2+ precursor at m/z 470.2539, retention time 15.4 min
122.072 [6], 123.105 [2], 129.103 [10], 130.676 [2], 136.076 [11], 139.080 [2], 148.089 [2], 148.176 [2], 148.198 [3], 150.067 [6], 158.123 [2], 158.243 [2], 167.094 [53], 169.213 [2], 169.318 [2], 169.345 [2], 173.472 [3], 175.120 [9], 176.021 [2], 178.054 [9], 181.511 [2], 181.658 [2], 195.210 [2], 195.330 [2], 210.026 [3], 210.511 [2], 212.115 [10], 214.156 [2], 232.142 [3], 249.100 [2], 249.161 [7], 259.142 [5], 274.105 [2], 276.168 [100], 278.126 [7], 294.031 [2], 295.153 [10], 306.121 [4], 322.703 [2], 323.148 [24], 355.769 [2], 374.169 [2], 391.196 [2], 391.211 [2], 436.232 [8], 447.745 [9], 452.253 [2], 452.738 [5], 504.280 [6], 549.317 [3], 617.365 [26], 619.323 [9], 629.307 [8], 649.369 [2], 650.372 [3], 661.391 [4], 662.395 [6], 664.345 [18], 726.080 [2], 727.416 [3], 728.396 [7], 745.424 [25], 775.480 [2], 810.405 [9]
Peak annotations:
mz,ion
175.120,y_1 +R
276.168,y_2 +T
391.196,y_3 +D
504.280,y_4 +L
617.365,y_5 +I
745.424,y_6 +Q
323.148,b_2 +[Carbamidomethyl]-HQ
436.232,b_3 +I
549.317,b_4 +L
664.345,b_5 +D
259.142,y_2-NH3
374.169,y_3-NH3
727.416,y_6-H2O
728.396,y_6-NH3
306.121,b_2-NH3
167.094,a_1
295.153,a_2
Possible identities: {"[Carbamidomethyl]-HQILDTR": 0.45, "H[Carbamidomethyl]QILDTR": 0.40}
From protein: Beta-ketoacyl-[acyl-carrier-protein] synthase III (fabH, Q1PYH3)
Species: Kuenenia stuttgartiensis

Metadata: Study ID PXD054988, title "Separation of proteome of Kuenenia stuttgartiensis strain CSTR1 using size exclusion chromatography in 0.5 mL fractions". Organism(s): Candidatus Kuenenia stuttgartensis. Experimental condition: run type: fraction series; strain: CSTR1; material: cell extract; extract: size exclusion fraction F18 (0.5 mL); fraction: F18. Protease: trypsin. Acquisition details: instrument Orbitrap Fusion, fragmentation HCD.